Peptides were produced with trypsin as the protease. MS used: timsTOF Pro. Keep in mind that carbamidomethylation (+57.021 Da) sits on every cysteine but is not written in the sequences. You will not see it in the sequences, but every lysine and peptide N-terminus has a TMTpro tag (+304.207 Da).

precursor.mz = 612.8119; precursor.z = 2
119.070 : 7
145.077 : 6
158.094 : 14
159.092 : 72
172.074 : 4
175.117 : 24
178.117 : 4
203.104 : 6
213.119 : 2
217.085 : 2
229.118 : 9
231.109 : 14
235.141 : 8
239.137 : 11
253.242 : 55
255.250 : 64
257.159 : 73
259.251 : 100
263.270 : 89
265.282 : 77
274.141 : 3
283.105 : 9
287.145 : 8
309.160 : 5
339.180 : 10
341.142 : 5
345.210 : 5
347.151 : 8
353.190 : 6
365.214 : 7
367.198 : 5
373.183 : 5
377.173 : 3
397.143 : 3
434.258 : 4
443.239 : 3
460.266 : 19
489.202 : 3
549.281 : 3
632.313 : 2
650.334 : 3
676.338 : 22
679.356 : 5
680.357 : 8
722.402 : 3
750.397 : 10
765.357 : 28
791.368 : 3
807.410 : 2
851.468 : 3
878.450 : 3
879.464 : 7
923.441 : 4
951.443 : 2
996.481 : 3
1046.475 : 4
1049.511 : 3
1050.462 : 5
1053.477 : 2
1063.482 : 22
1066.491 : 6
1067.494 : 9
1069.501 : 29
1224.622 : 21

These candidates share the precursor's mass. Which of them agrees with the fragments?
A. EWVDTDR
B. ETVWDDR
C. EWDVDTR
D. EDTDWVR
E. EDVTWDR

Option D, EDTDWVR. Matches among the b and y ions: 3 for A, 3 for B, 3 for C, 9 for D and 5 for E.

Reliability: 98%
Fragment annotation:
m/z 175.117: y1
m/z 460.266: y3
m/z 676.338: y5
m/z 791.368: y6
m/z 434.258: b1
m/z 549.281: b2
m/z 650.334: b3
m/z 765.357: b4
m/z 951.443: b5
m/z 158.094: y1-NH3
m/z 257.159: y2-NH3
m/z 443.239: y3-NH3
m/z 632.313: b3-H2O
m/z 923.441: a5
m/z 1224.622: prec
m/z 159.092: immonium W